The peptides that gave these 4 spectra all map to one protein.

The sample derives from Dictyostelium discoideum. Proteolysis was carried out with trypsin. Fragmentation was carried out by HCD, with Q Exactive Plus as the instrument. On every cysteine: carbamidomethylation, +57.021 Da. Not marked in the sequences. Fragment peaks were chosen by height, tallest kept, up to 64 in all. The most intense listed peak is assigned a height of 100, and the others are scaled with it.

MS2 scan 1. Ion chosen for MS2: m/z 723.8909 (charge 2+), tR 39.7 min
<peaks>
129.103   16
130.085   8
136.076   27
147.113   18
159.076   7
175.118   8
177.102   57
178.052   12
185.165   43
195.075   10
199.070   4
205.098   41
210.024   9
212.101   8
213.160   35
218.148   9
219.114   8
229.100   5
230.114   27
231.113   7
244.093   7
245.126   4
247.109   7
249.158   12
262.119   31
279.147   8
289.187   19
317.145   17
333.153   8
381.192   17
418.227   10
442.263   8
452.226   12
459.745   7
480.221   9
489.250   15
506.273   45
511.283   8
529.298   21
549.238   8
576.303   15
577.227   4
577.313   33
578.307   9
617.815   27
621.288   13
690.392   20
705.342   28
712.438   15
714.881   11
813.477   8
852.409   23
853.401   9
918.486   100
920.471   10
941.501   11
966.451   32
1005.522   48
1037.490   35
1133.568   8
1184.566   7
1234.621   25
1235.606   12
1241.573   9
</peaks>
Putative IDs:
1. VITQSPMLAPFSR - near certain, 99%
Assignments: y1+ 175.12 | a2+ 185.17 | TQ-H2O internal 212.10 | b2+ 213.16 | PM internal 229.10 | TQ internal 230.11 | y2-NH3+ 245.13 | TQS internal 317.15 | b4+ 442.26 | y8++ 459.75 | y4-NH3+ 489.25 | y4+ 506.27 | b5-H2O+ 511.28 | b5+ 529.30 | y5+ 577.31 | y11++ 617.82 | y6+ 690.39 | prec-H2O++ 714.88 | y8+ 918.49 | b9+ 941.50 | y9+ 1005.52 | y10+ 1133.57 | y11+ 1234.62
Probable second peptide in the scan: GFGFANFESAEAAK/2 at m/z 723.34, with y1+ 147.11 | b2+ 205.10 | y2+ 218.15 | b3+ 262.12 | y3+ 289.19 | y4+ 418.23 | b5+ 480.22 | y7+ 705.34 | y8+ 852.41 | y9+ 966.45 | y10+ 1037.49 | y12+ 1241.57

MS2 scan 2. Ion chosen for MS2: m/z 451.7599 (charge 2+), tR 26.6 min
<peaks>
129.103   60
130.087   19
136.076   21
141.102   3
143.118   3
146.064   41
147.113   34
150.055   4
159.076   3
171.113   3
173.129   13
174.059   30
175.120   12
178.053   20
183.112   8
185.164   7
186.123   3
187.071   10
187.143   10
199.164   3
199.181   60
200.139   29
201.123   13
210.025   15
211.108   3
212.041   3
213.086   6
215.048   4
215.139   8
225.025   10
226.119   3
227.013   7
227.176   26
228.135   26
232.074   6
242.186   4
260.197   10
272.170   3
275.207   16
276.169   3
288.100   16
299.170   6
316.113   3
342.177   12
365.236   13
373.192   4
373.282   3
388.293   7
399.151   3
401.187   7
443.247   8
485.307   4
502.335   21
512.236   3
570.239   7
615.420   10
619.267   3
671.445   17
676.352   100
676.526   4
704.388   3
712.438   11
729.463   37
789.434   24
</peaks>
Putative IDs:
1. [Acetyl]-MNINIKK - near certain, 99%
Assignments: y1-H2O+ 129.10 | y1-NH3+ 130.09 | a1+ 146.06 | y1+ 147.11 | b1+ 174.06 | y2+ 275.21 | b2+ 288.10 | NIN internal 342.18 | y6++ 365.24 | a3+ 373.19 | y3+ 388.29 | b3+ 401.19 | prec-NH3++ 443.25 | y4-NH3+ 485.31 | y4+ 502.34 | y5+ 615.42 | y6-NH3+ 712.44 | y6+ 729.46

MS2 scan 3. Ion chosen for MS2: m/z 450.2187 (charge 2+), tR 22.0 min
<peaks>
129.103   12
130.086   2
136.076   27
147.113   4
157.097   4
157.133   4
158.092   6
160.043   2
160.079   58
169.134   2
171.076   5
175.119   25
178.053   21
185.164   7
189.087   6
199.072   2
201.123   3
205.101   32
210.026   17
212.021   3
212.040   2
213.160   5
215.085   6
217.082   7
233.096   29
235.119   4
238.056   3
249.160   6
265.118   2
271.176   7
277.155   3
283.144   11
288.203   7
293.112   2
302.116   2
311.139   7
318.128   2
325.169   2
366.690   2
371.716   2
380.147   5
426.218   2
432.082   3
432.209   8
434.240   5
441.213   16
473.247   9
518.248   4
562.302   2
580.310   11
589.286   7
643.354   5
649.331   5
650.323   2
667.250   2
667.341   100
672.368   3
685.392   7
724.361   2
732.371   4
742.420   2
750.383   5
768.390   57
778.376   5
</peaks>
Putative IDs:
1. MTSEYLR - near certain, 99%
Assignments: Y immonium 136.08 | y1-NH3+ 158.09 | TS-H2O internal 171.08 | y1+ 175.12 | TS internal 189.09 | SE-H2O internal 199.07 | a2+ 205.10 | b2-H2O+ 215.09 | SE internal 217.08 | b2+ 233.10 | YL-CO internal 249.16 | EY-CO internal 265.12 | y2-NH3+ 271.18 | YL internal 277.16 | y2+ 288.20 | EY internal 293.11 | b3-H2O+ 302.12 | TSE internal 318.13 | y5-H2O++ 325.17 | SEY internal 380.15 | y3-NH3+ 434.24 | prec-H2O++ 441.21 | y4-H2O+ 562.30 | y4+ 580.31 | y5-H2O+ 649.33 | y5+ 667.34 | y6-H2O+ 750.38 | y6+ 768.39

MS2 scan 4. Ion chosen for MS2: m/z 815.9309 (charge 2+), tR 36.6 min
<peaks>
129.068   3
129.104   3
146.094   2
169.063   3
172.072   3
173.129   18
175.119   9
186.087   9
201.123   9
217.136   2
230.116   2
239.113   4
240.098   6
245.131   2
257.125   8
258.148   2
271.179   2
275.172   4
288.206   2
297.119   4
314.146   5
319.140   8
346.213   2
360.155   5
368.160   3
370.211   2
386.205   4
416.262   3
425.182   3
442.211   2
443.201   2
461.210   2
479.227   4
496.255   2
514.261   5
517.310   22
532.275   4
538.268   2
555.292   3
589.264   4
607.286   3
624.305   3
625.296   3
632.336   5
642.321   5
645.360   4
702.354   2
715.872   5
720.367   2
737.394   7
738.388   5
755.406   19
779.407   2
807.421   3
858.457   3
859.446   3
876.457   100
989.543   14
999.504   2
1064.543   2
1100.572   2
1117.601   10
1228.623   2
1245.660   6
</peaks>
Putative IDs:
1. SIGQQQIPFDTQIR - near certain, 99%
Assignments: a2+ 173.13 | y1+ 175.12 | GQ internal 186.09 | b2+ 201.12 | PF internal 245.13 | QQ internal 257.13 | b3+ 258.15 | y2-NH3+ 271.18 | y2+ 288.21 | GQQ internal 314.15 | PFD internal 360.16 | QQI internal 370.21 | b4+ 386.21 | y3+ 416.26 | b5-H2O+ 496.26 | b5+ 514.26 | y4+ 517.31 | PFDTQ internal 589.26 | b6-H2O+ 624.31 | b6-NH3+ 625.30 | y5+ 632.34 | b6+ 642.32 | y12++ 715.87 | b7-H2O+ 737.39 | b7+ 755.41 | y6+ 779.41 | prec-NH3++ 807.42 | y7+ 876.46 | y8+ 989.54 | y9-NH3+ 1100.57 | y9+ 1117.60 | y10-NH3+ 1228.62 | y10+ 1245.66

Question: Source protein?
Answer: Ubiquitin-like domain-containing protein (DDB_G0283971, Q54QA5).

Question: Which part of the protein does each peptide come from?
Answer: MNINIKK (1-7), SIGQQQIPFDTQIR (117-130), VITQSPMLAPFSR (667-679), MTSEYLR (680-686).

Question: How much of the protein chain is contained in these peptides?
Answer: Sequence coverage: 41/836 residues, 5%.